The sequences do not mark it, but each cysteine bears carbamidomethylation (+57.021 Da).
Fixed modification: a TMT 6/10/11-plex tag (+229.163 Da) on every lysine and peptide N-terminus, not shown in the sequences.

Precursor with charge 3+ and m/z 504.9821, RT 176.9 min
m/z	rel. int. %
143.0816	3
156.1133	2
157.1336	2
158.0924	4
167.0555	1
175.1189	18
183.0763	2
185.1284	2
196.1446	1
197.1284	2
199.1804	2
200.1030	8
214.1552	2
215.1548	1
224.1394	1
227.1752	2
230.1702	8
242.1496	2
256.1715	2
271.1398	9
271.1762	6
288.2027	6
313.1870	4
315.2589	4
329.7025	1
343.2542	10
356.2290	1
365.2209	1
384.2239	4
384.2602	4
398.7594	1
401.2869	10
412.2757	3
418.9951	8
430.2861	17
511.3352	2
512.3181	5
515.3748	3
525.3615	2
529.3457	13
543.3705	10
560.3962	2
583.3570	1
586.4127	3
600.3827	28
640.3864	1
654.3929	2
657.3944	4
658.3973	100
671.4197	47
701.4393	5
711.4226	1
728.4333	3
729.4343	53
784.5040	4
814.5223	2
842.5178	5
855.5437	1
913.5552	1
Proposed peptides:
1. LSIDAIAAQLLR (prob. 0.99)
Chemical formula: C65[13C]4H122N17[15N]O19 | Error: +0.4 ppm | Share of listed intensity explained: 92% | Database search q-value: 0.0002 | Precursor neutral mass: 1511.924 Da | Order taken from the database: none
Fragment annotation:
| m/z | ion |
|---|---|
| 143.0816 | internal AA |
| 157.1336 | internal AI-CO |
| 158.0924 | y(1)-NH3 |
| 175.1189 | y(1) |
| 185.1284 | internal AI |
| 199.1804 | internal LL-CO |
| 200.1030 | internal AQ |
| 214.1552 | internal QL-CO |
| 227.1752 | internal LL |
| 230.1702 | whole tag |
| 242.1496 | internal QL |
| 271.1398 | internal AAQ |
| 271.1762 | y(2)-NH3 |
| 288.2027 | y(2) |
| 313.1870 | internal AQL |
| 315.2589 | a(1) |
| 343.2542 | b(1) |
| 384.2239 | internal IAAQ |
| 384.2602 | y(3)-NH3 |
| 401.2869 | y(3) |
| 412.2757 | b(2)-H2O |
| 430.2861 | b(2) |
| 511.3352 | y(4)-H2O |
| 512.3181 | y(4)-NH3 |
| 515.3748 | a(3) |
| 525.3615 | b(3)-H2O |
| 529.3457 | y(4) |
| 543.3705 | b(3) |
| 583.3570 | y(5)-NH3 |
| 600.3827 | y(5) |
| 640.3864 | b(4)-H2O |
| 654.3929 | y(6)-NH3 |
| 658.3973 | b(4) |
| 671.4197 | y(6) |
| 701.4393 | a(5) |
| 711.4226 | b(5)-H2O |
| 729.4343 | b(5) |
| 784.5040 | y(7) |
| 814.5223 | a(6) |
| 842.5178 | b(6) |
| 855.5437 | y(8) |
| 913.5552 | b(7) |

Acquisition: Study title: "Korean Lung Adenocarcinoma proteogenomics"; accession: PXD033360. Sampled organism(s): Homo sapiens. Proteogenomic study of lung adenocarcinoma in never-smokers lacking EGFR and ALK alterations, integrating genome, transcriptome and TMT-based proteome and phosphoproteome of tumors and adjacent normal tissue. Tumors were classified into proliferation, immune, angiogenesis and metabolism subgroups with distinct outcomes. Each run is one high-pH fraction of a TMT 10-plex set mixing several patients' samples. Conditions of this sample: material: lung tissue; clinical group: never-smoker lung adenocarcinoma without EGFR or ALK alteration; extract: tryptic peptides, high-pH reversed-phase fraction, global proteome; fraction: 3. The digestion used trypsin. Spectra from Q Exactive, fragmentation method HCD.